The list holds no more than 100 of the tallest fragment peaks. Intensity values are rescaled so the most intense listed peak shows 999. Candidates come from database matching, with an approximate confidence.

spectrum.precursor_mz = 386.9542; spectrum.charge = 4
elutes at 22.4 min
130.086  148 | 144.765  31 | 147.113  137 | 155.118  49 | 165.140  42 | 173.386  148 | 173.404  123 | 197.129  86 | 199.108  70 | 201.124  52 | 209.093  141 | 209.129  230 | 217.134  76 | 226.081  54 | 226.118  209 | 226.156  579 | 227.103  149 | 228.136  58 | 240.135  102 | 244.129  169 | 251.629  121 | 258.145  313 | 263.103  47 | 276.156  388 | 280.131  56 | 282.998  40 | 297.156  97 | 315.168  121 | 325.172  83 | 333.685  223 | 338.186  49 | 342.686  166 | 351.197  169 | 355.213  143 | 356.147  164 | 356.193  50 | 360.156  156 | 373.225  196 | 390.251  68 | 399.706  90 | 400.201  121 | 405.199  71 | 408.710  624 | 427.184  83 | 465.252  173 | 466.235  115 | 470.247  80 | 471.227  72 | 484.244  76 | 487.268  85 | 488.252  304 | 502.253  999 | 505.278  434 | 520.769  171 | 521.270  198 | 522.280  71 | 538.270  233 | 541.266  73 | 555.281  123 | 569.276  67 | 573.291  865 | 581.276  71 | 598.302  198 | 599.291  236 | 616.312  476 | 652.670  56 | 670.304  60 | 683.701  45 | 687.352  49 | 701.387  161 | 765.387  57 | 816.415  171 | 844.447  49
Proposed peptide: KPFDQIDKAPEEK
P(correct): 99%
Calculated monoisotopic mass: 1543.7882 Da | Precursor mass error: -0.3 ppm | Matched intensity: 74% | Bond coverage: 11 of 12 | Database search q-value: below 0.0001 | From protein: Elongation factor Tu (tuf, A0A0D8FWX0) | Organism: Ferrimicrobium acidiphilum | Peptide ends: one end was not made by the enzyme | Order not shown by the fragments: K1-P2
Fragment annotation:
| m/z | ion |
|---|---|
| 130.086 | y1-NH3+ |
| 147.113 | y1+ |
| 199.108 | int PE-CO |
| 209.093 | int PE-H2O |
| 209.129 | b2-NH3+ |
| 226.156 | b2+ |
| 227.103 | int PE |
| 244.129 | int DK |
| 251.629 | y4++ |
| 258.145 | y2-H2O+ |
| 263.103 | int FD |
| 276.156 | y2+ |
| 315.168 | int DKA |
| 342.686 | y6-NH3++ |
| 351.197 | y6++ |
| 355.213 | b3-H2O+ |
| 356.147 | int PEE |
| 360.156 | int PFD |
| 373.225 | b3+ |
| 399.706 | y7-H2O++ |
| 400.201 | y7-NH3++ |
| 405.199 | y3+ |
| 408.710 | y7++ |
| 427.184 | int APEE |
| 465.252 | y8++ |
| 470.247 | b4-H2O+ |
| 471.227 | b4-NH3+ |
| 484.244 | y4-H2O+ |
| 488.252 | b4+ |
| 502.253 | y4+ |
| 520.769 | y9-NH3++ |
| 521.270 | y9-NH3++ M+1 |
| 522.280 | b9++ |
| 555.281 | y5-H2O+ |
| 573.291 | y5+ |
| 598.302 | b5-H2O+ |
| 599.291 | b5-NH3+ |
| 616.312 | b5+ |
| 701.387 | y6+ |
| 816.415 | y7+ |

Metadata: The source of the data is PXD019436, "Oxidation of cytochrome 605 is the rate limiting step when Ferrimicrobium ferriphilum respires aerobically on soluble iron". Origin (species): Ferrimicrobium acidiphilum DSM 19497. Proteins were subjected to digestion with trypsin. MS2 spectra: HCD, acquired on Orbitrap Fusion.